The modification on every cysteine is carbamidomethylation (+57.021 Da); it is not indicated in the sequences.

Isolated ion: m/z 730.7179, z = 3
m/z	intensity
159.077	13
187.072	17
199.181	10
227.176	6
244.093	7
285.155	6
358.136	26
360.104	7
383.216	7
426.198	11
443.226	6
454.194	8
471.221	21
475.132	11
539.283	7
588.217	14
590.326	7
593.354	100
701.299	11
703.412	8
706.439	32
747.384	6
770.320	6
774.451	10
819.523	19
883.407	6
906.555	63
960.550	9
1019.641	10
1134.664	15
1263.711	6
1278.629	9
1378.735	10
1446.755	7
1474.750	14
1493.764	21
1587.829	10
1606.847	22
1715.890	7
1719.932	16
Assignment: DAGNIIIDDEDISLLPLHAR
Probability correct: 0.99
PTMs: none
Intensity explained: 77%
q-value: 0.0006
Measured neutral mass: 2189.132 Da
Order not shown by the fragments: D1-A2, P16-L17, H18-R20
Peak annotations: 159.077: a2 | 187.072: b2 | 199.181: internal II-28 | 227.176: internal II | 244.093: b3 | 285.155: internal GNI | 358.136: b4 | 360.104: internal DDE | 383.216: y3 | 443.226: a5 | 454.194: b5-17 | 471.221: b5 | 475.132: internal DDED | 593.354: y5 | 706.439: y6 | 747.384: y13(2+) | 819.523: y7 | 906.555: y8 | 1019.641: y9 | 1134.664: y10 | 1263.711: y11 | 1378.735: y12 | 1493.764: y13 | 1606.847: y14 | 1719.932: y15

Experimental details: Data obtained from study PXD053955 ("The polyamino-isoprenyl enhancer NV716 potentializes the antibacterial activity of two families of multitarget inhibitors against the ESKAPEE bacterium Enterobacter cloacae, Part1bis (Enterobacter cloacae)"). Sample origin: Enterobacter cloacae. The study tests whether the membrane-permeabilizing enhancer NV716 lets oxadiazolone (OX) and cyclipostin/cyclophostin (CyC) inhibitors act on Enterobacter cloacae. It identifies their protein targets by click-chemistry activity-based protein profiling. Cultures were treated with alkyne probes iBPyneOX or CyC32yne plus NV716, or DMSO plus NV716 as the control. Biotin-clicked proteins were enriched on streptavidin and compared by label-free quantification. Recorded for this sample: strain: ATCC 23355; material: cell lysate; extract: streptavidin enrichment of click-labelled proteins. Digestion protease: trypsin. Measurements were performed with Q Exactive Plus as the instrument. Processing: isotope clusters collapsed and converted to charge 1; other peaks left as measured.